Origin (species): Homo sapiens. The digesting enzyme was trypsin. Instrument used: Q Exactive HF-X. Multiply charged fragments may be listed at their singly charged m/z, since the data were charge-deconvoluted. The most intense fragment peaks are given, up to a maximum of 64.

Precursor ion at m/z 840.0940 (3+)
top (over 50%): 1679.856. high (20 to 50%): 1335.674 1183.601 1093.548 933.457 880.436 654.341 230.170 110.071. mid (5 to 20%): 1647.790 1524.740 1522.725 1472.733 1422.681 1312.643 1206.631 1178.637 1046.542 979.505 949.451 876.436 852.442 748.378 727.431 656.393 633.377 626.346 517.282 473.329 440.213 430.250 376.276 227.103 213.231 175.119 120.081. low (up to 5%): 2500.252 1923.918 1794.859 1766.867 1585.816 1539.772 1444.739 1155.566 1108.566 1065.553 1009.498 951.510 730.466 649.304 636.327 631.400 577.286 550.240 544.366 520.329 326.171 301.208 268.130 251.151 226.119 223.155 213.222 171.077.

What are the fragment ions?
y1	175.12
y4	550.24
y5	649.30
y6	748.38
y7	876.44
y8	933.46
y9	1046.54
y10	1183.60
y11	1312.64
y13	1539.77
b1	301.21
b2	430.25
b3	517.28
b4	654.34
b6	880.44
b7	979.51
b8	1093.55
b9	1206.63
b10	1335.67
b11	1472.73
b12	1585.82
b4-H2O	636.33
a4	626.35
a6	852.44
a7	951.51
a8	1065.55
a9	1178.64
a11	1444.74
internal-HL-CO	223.16
internal-PE	227.10
internal-HL	251.15
internal-PEV	326.17
internal-PEVN	440.21
imm H	110.07
tag ion	230.17

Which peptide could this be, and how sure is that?
[TMT6plex]-AESHPEVNIEHLGQVVQC[Carbamidomethyl]SR [99%]

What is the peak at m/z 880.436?
Ion b6 is the peak at m/z 880.436: the first 6 residues (AESHPE), charge 1+.